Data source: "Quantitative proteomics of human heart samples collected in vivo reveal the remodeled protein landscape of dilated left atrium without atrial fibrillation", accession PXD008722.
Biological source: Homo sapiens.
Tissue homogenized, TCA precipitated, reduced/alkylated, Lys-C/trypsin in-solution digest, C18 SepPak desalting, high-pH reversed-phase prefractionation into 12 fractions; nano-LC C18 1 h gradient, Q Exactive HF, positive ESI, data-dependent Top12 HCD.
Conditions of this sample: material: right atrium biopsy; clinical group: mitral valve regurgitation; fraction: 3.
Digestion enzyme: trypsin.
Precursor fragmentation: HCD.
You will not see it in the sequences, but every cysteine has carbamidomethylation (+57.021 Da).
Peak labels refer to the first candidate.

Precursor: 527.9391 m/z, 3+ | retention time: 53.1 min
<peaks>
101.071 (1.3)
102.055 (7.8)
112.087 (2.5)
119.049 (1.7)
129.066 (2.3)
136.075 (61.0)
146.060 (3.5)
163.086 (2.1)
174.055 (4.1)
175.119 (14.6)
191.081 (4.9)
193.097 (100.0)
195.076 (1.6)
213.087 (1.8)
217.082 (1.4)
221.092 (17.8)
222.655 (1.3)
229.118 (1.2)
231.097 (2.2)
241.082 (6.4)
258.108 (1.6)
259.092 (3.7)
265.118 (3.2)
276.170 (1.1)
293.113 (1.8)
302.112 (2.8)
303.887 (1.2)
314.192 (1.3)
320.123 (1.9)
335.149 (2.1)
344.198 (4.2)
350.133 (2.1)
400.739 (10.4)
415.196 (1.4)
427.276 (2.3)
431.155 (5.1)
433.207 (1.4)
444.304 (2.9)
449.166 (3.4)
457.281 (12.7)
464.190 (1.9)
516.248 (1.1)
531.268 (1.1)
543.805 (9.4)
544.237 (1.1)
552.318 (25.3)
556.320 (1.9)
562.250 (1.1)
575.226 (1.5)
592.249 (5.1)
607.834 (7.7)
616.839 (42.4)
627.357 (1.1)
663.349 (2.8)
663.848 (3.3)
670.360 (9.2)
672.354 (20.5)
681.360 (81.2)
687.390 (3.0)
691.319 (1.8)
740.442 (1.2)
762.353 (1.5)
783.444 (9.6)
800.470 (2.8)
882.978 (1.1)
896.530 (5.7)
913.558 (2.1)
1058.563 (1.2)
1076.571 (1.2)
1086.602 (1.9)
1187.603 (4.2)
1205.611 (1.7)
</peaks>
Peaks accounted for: y(1)+ (175.119), y(3)+ (444.304), y(3)++ (222.655), y(5)+ (687.390), y(5)++ (344.198), y(6)+ (800.470), y(6)++ (400.739), y(7)+ (913.558), y(7)++ (457.281), y(8)++ (552.318), y(9)++ (616.839), y(10)++ (681.360), b(2)+ (221.092), b(3)+ (350.133), y(2)-NH3+ (314.192), y(3)-NH3+ (427.276), y(4)-NH3+ (556.320), y(5)-NH3+ (670.360), y(6)-NH3+ (783.444), y(7)-NH3+ (896.530), y(8)-NH3+ (1086.602), y(8)-NH3++ (543.805), y(9)-H2O++ (607.834), y(10)-H2O++ (672.354), a(2)+ (193.097), int(EE-CO) (231.097), int(EE-H2O) (241.082), int(EE) (259.092), int(YE-CO) (265.118), int(YE) (293.113), int(EW[Trp->Kynurenin]-H2O) (302.112), int(EW[Trp->Kynurenin]) (320.123), int(EW[Trp->Kynurenin]L-H2O) (415.196), int(EEW[Trp->Kynurenin]-H2O) (431.155), int(EW[Trp->Kynurenin]L) (433.207), int(EEW[Trp->Kynurenin]) (449.166), int(EEW[Trp->Kynurenin]L) (562.250), imm E (102.055), imm R-NH3 (112.087), imm Y (136.075)
Proposed sequence: GYEEW[Trp->Kynurenin]LLNEIRR (90%)
Chemical formula: C70H108N20O22
Calculated monoisotopic mass: 1580.7947 Da
Precursor error: +0.5 ppm
Bonds covered: 8 of 11
Residues whose order the peaks leave open: G1-Y2, N8-E9, I10-R11